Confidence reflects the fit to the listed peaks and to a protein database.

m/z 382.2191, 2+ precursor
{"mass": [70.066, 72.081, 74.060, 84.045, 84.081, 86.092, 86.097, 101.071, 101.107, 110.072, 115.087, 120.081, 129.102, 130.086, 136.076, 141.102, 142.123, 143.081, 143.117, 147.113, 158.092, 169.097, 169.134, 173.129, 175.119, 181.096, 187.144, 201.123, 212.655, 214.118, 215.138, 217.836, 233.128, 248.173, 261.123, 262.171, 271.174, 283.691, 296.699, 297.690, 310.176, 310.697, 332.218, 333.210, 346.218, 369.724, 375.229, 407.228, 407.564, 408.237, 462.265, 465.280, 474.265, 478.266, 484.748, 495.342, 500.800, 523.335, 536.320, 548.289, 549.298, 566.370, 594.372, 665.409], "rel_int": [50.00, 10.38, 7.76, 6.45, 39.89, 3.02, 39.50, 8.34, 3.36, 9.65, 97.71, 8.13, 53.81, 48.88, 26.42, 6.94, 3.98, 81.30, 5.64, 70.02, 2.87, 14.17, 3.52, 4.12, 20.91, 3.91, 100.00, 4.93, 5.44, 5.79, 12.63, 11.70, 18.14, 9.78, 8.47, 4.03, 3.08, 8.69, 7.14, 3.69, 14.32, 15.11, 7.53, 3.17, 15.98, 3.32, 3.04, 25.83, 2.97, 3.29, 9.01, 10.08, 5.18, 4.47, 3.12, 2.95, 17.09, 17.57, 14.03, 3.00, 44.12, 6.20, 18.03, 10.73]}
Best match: TLSSSLR
Conf.: 0.90
Lower-ranked matches: nothing close
Mods: none
Elemental formula: C31H58N10O12
Precursor mass error: +0.1 ppm
Bond coverage: 3 of 6
Precursor neutral mass: 762.424 Da
Marked peaks: 74.06 -> a1; 86.10 -> immonium L/I; 158.09 -> y1-NH3; 175.12 -> y1; 187.14 -> a2; 215.14 -> b2; 271.17 -> y2-NH3; 462.27 -> y4; 549.30 -> y5

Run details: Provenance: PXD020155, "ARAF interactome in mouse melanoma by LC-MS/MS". Sampled organism(s): Mus musculus. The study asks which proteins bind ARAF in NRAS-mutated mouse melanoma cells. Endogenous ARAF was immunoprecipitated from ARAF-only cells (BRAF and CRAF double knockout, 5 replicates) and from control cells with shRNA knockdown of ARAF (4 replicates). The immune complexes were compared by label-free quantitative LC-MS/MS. Experimental condition: strain: NRAS-mutated mouse melanoma cells; material: cultured melanoma cells; medium: HAM F-12 with 10% fetal bovine serum; extract: anti-ARAF immunoprecipitation, on-bead tryptic digest. Digest: trypsin. Fragmentation was carried out by HCD, with Q Exactive HF-X as the instrument.